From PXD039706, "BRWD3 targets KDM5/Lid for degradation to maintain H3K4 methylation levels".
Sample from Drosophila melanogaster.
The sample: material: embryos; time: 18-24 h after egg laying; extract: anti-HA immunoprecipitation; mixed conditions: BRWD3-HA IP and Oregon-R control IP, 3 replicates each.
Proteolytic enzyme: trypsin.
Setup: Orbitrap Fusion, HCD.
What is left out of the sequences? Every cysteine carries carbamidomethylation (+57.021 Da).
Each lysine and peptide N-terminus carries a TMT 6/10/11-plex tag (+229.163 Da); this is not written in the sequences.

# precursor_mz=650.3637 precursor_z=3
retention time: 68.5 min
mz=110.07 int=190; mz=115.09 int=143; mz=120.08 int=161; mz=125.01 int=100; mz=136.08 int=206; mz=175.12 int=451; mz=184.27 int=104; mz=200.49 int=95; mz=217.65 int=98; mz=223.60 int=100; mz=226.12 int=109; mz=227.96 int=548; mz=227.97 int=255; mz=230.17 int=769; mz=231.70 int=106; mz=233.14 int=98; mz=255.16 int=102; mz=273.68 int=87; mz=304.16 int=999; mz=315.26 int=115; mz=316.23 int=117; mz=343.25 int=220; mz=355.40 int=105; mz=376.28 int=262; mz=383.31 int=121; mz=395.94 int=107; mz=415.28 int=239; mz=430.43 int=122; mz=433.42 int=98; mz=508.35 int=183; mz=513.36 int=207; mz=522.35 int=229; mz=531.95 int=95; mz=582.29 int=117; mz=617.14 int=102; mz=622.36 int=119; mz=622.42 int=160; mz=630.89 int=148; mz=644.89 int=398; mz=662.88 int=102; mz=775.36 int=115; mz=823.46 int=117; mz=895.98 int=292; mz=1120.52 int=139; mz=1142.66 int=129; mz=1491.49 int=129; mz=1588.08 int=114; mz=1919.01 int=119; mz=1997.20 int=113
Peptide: IKELTMNIEDER
Match probability: 99%
Alternatives: none found
Chemical formula: C78[13C]8H147N19[15N]2O27S; Calculated monoisotopic mass: 1948.0705 Da; Mass error: -0.6 ppm; Intensity explained: 41%; Backbone bonds with an ion: 7 of 11; Observed mass: 1948.069 Da
Explained peaks: y1 +R 175.12, y2 +E 304.16, y6 775.36, y9 +LTM 1120.52, b1 +I 343.25, b3^2+ +KE 415.28, b5^2+ +LT 522.35, b7^2+ +MN 644.89, b10^2+ +IED 823.46, a1 315.26, cleaved tag 230.17